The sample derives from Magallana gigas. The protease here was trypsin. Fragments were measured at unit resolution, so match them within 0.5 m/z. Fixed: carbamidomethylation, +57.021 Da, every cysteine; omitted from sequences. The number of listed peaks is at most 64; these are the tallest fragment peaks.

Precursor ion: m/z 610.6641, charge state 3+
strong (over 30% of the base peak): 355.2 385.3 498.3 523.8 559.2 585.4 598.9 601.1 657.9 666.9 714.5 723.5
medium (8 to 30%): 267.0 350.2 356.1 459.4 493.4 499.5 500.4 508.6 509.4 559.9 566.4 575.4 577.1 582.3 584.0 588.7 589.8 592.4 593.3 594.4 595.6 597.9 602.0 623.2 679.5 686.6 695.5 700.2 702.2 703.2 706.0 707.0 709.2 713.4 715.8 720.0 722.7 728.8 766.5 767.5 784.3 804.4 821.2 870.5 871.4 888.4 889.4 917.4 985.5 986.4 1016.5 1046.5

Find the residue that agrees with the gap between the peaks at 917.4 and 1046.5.
Spacing 129.1 -> glutamate (E), residue mass 129.0.

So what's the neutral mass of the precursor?
1828.970 Da, found by subtracting 1.00728 from the m/z and multiplying the difference by 3.

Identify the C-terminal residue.
Arginine, i.e. R.

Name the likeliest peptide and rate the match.
REEFELLEAQSIPLR
Match confidence: secure
Runners-up: n/a

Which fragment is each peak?
y3 (385.3) | b7^2 (459.4) | y4 (498.3) | b8^2 (523.8) | b9^2 (559.2) | y5 (585.4) | b11-H2O^2 (657.9) | b11^2 (666.9) | y6 (713.4) | b12-H2O^2 (714.5) | b12^2 (723.5) | b6 (804.4) | b7 (917.4) | b8 (1046.5)

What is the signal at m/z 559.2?
That's b9^2 at m/z 559.2, in other words the first 9 residues (REEFELLEA), charge 2+.

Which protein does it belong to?
Putative adenylate kinase 7 (CGI_10017168, K1QJQ6), residues 648 to 662; the same sequence is also encoded elsewhere (other genes: 2).